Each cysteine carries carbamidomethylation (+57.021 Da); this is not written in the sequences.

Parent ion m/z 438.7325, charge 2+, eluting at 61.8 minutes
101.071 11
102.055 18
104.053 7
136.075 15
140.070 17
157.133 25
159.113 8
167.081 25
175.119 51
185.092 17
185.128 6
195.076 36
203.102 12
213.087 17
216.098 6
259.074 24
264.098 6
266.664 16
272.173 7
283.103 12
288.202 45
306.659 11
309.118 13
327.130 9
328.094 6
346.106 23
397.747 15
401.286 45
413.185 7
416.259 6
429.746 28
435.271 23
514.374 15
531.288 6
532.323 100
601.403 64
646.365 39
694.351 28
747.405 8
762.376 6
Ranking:
- ETNPFLR: 0.99
Modifications: none
Molecular formula: C39H61N11O12
Monoisotopic mass: 875.4501 Da
Cleavages seen: 5 of 6
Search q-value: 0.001
Precursor neutral mass: 875.450 Da
Order taken from the database: E1-T2
Marked peaks: 532.32 is y4+ | 175.12 is y1+ | 288.20 is y2+ | 646.37 is y5+ | 435.27 is y3+ | 102.06 is a1+ | 213.09 is b2-H2O+ | 266.66 is y4++ | 203.10 is a2+ | 327.13 is b3-H2O+ | 216.10 is int TN

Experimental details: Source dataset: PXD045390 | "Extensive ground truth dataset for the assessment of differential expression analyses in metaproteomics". Digest: trypsin. Instrument: Orbitrap Exploris 480; fragmentation: HCD.